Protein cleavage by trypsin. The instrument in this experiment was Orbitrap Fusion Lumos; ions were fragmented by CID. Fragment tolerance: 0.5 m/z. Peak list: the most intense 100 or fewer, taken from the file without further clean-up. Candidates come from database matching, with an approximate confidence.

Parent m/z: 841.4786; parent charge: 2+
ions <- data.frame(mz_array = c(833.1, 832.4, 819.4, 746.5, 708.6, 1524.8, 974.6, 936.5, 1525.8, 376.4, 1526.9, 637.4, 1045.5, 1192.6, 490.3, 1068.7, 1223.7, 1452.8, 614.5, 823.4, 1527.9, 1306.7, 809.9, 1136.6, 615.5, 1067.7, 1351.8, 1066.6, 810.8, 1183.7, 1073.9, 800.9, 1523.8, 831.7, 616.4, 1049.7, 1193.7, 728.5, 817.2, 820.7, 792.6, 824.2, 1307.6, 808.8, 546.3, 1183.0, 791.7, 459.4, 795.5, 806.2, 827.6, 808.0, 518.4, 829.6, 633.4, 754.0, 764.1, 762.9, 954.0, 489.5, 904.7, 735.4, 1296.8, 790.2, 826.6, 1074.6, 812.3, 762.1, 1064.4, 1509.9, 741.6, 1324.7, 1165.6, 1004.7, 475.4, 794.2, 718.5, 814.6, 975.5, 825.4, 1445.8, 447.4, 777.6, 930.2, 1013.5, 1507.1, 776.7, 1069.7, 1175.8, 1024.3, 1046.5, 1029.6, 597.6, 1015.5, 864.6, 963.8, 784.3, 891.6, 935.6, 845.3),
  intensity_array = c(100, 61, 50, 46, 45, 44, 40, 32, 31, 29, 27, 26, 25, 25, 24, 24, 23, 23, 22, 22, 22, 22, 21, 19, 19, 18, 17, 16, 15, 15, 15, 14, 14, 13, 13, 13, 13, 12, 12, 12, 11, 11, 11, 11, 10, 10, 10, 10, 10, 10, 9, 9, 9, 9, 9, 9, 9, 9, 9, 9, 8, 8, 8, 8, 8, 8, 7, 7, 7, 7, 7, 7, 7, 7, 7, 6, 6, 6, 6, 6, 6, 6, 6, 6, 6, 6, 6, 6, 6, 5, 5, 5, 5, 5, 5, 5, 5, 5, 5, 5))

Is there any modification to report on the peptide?
Yes, specifically a TMT 6/10/11-plex tag on the N-terminus and a TMT 6/10/11-plex tag on K11.

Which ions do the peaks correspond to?
  376.4 y1+
  490.3 y2+
  637.4 y3+
  708.6 y4+
  936.5 y6+
  1049.7 y7+
  1136.6 y8+
  1223.7 y9+
  1351.8 y10+
  459.4 b2+
  546.3 b3+
  633.4 b4+
  746.5 b5+
  974.6 b7+
  1045.5 b8+
  1192.6 b9+
  1306.7 b10+
  728.5 b5-H2O+
  827.6 b6-H2O+
  518.4 a3+
  718.5 a5+
  832.4 prec-H2O++
  975.5 b7+ M+1
  1046.5 b8+ M+1
  1193.7 b9+ M+1
  1307.6 b10+ M+1

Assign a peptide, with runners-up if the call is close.
* [TMT6plex]-TQSSLVEAFNK[TMT6plex], probability 0.99

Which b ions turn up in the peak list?
b2, b3, b4, b5, b7, b8, b9 and b10.

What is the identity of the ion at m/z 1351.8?
m/z 1351.8 is labelled y10+, which refers to the last 10 residues (QSSLVEAFNK), charge 1+.

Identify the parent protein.
Zinc finger protein 687 (ZNF687, Q8N1G0), residues 493 to 503.